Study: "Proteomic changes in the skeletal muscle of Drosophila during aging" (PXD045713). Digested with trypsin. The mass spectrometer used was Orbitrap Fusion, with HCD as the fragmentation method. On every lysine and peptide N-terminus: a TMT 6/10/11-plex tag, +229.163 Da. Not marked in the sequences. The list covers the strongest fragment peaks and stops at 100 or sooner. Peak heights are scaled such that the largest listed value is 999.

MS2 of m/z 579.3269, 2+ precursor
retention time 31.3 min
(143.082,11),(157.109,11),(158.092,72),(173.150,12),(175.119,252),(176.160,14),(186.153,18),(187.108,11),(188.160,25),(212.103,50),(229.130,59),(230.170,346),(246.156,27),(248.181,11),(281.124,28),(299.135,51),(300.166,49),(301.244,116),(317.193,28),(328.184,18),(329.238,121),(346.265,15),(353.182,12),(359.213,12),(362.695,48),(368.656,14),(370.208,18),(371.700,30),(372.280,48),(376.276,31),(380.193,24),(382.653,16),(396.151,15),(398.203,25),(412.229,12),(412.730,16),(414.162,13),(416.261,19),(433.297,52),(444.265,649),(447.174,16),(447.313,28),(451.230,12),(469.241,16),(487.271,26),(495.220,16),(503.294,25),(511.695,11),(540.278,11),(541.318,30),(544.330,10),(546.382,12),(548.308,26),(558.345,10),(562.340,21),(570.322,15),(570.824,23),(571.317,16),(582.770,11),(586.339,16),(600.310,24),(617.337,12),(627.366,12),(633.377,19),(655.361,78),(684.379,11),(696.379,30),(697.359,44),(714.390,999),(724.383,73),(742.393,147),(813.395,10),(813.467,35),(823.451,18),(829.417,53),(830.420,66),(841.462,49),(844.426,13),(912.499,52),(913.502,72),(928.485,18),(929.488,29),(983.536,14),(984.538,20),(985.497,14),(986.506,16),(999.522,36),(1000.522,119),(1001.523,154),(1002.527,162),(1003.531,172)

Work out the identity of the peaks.
143.082 int. AA, 157.109 y1-H2O, 158.092 y1-NH3, 175.119 y1, 187.108 int. SV, 212.103 int. PN, 229.130 y2-NH3, 230.170 whole tag, 246.156 y2, 281.124 int. PNS-H2O, 299.135 int. PNS, 300.166 y3-NH3, 301.244 a1, 317.193 y3, 329.238 b1, 398.203 int. PNSV, 414.162 int. DPNS, 416.261 y4, 444.265 b2, 469.241 int. PNSVA, 503.294 y5, 540.278 int. PNSVAA, 541.318 b3, 570.322 parent-H2O++, 600.310 y6-NH3, 617.337 y6, 627.366 a4, 655.361 b4, 696.379 y7-H2O, 697.359 y7-NH3, 714.390 y7, 724.383 b5-H2O, 742.393 b5, 813.467 a6, 823.451 b6-H2O, 829.417 y8, 841.462 b6, 912.499 b7, 983.536 b8

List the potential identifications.
VDPNSVAAR (prob. 99%)

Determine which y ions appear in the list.
y1, y2, y3, y4, y5, y6, y7 and y8.

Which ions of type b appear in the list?
b1, b2, b3, b4, b5, b6, b7 and b8.